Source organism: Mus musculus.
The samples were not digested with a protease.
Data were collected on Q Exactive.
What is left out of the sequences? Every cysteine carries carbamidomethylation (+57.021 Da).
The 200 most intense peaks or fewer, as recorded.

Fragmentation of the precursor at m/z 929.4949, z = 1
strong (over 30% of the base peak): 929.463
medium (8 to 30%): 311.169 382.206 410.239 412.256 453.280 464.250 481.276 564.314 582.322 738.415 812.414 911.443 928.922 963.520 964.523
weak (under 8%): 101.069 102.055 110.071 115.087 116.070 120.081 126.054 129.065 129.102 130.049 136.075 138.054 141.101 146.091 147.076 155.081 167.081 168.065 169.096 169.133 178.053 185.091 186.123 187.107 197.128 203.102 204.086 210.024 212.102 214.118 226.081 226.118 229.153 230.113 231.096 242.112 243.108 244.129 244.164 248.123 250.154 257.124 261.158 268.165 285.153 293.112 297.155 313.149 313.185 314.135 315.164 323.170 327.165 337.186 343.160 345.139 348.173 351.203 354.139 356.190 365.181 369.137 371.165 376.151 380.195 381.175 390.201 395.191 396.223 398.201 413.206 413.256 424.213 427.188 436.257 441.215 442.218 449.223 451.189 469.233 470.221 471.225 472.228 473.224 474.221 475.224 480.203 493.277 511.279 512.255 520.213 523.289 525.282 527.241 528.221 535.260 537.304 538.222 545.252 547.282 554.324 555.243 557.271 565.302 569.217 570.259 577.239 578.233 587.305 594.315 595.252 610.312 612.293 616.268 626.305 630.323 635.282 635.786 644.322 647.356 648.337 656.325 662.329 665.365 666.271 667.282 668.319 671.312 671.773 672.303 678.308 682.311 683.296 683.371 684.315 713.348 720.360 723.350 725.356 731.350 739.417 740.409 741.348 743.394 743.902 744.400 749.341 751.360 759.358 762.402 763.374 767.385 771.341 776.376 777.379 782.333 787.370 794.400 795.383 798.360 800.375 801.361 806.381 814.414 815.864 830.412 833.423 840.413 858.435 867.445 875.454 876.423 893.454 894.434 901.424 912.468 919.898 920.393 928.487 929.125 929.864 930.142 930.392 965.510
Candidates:
1. APVNVTTEV, probability 0.99
Calculated monoisotopic mass: 928.4866 Da; Error: +1.1 ppm; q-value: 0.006; Source protein: Elongation factor 1-alpha 1 (Eef1a1, P10126); Residues: 281-289; Measured neutral mass: 928.488 Da; Residues the ladder does not order: A1-P2
Interpreted peaks:
imm(E): 102.055
a2: 141.101
b2: 169.096
b3: 268.165
int. NVT-H2O: 297.155
int. PVN: 311.169
int. VNV: 313.185
int. NVT: 315.164
y3: 348.173
b4-NH3: 365.181
b4: 382.206
int. PVNV: 410.239
y4: 449.223
a5: 453.280
b5-NH3: 464.250
b5: 481.276
a6: 554.324
b6-H2O: 564.314
b6-NH3: 565.302
b6: 582.322
y6-H2O: 644.322
y6: 662.329
b7-H2O: 665.365
b7: 683.371
y7-H2O: 743.394
b8-H2O: 794.400
b8-NH3: 795.383
b8: 812.414
precursor-NH3: 912.468